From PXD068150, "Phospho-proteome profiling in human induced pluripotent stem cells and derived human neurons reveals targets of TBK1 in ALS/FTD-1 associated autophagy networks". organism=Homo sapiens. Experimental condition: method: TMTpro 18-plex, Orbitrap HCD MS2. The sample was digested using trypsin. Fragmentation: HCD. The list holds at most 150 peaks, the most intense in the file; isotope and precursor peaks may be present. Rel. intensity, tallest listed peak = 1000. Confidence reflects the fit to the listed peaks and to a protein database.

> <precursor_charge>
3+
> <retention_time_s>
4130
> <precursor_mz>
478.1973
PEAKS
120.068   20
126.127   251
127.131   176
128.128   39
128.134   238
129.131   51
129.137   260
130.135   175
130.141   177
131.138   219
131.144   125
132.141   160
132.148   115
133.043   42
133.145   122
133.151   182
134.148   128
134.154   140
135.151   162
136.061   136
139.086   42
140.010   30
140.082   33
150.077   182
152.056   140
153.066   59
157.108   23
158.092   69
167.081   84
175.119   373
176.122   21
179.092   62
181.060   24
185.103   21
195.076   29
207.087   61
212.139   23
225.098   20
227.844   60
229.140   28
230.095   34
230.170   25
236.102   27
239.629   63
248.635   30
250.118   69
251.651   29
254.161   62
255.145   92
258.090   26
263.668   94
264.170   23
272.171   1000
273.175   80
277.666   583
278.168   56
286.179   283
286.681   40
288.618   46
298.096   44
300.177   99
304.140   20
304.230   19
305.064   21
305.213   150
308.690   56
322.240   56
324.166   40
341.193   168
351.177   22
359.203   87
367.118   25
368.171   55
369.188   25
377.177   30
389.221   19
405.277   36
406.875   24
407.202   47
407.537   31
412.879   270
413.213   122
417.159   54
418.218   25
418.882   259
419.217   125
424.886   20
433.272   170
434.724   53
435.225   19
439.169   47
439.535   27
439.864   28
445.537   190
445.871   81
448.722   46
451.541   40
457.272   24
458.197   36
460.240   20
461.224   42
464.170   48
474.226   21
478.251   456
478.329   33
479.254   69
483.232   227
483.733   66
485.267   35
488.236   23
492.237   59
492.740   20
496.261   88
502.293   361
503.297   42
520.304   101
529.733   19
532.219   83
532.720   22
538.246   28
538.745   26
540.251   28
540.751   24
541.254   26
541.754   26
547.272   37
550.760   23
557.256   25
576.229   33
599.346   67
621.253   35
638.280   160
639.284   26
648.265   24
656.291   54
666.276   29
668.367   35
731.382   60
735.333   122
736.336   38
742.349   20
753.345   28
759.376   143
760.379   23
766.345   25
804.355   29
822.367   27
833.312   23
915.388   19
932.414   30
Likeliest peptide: [+304.2071]-QS[+79.9663]PC[+57.0215]HS[+79.9663]PR (99%)
Share of listed intensity explained: 54% | Cleavages seen: 6 of 7 | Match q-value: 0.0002 | Measured neutral mass: 1431.570 Da | Order not shown by the fragments: P3-C4
Annotation:
mz,ion
272.171,y2+
175.119,y1+
502.293,b2-H3PO4+
129.137,tag reporter
126.127,tag reporter
128.134,tag reporter
131.138,tag reporter
445.537,precursor-H3PO4+++
133.151,tag reporter
130.141,tag reporter
127.131,tag reporter
130.135,tag reporter
433.272,b1+
341.193,y3-H3PO4+
135.151,tag reporter
638.280,y5-H3PO4+
132.141,tag reporter
305.213,whole tag
759.376,b4-H3PO4+
134.154,tag reporter
134.148,tag reporter
131.144,tag reporter
133.145,tag reporter
735.333,y6-H3PO4+
132.148,tag reporter
255.145,y2-NH3+
532.219,b6-H3PO4++
445.871,precursor-H3PO4+++ 13C
273.175,y2+ 13C
158.092,y1-NH3+
599.346,b3-H3PO4+
239.629,y4-H3PO4++
254.161,y2-H2O+
368.171,y6-H3PO4++
417.159,y6++
129.131,tag reporter
439.169,y3+
448.722,b5-H3PO4++
288.618,y4++
298.096,int. C[+57.0215]H
133.043,C(cam) immonium
503.297,b2-H3PO4+ 13C
128.128,tag reporter
736.336,y6-H3PO4+ 13C
405.277,a1+
230.095,int. PC[+57.0215]-CO
576.229,y4+
639.284,y5-H3PO4+ 13C
258.090,int. PC[+57.0215]
157.108,y1-H2O+
760.379,b4-H3PO4+ 13C
833.312,y6+
532.720,b6-H3PO4++ 13C
176.122,y1+ 13C
305.064,int. HS[+79.9663]